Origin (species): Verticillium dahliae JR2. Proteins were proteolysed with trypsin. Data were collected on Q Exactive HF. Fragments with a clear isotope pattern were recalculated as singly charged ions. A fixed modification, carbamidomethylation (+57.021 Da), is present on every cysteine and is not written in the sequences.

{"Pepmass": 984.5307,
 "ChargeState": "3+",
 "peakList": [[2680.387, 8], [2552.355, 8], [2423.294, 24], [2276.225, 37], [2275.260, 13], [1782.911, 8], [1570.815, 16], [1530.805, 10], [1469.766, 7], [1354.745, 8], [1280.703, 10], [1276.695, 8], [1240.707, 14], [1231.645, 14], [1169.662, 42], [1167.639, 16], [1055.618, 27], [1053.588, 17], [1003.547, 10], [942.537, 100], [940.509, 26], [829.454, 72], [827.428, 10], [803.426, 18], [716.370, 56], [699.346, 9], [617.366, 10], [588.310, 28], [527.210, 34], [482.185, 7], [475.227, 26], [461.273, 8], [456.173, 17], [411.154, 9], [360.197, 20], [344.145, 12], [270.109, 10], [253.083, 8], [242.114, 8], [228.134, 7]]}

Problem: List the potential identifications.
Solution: IDDLKNQILNLTTDNANILLQIDNAR
Reliability: 0.99

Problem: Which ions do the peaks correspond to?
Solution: 228.13 = int(LN); 344.15 = b3; 360.20 = y3; 475.23 = y4; 588.31 = y5; 699.35 = y6-NH3; 716.37 = y6; 827.43 = b7; 829.45 = y7; 940.51 = b8; 942.54 = y8; 1053.59 = b9; 1055.62 = y9; 1167.64 = b10; 1169.66 = y10; 1240.71 = y11; 1280.70 = b11; 1354.75 = y12; 1469.77 = y13; 1570.82 = y14; 1782.91 = b16

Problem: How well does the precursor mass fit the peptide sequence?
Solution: Compared with the calculated m/z (984.5314), the error amounts to -0.7 ppm.

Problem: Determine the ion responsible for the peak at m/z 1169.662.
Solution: m/z 1169.662 = y10; the last 10 residues (NILLQIDNAR), charge 1+.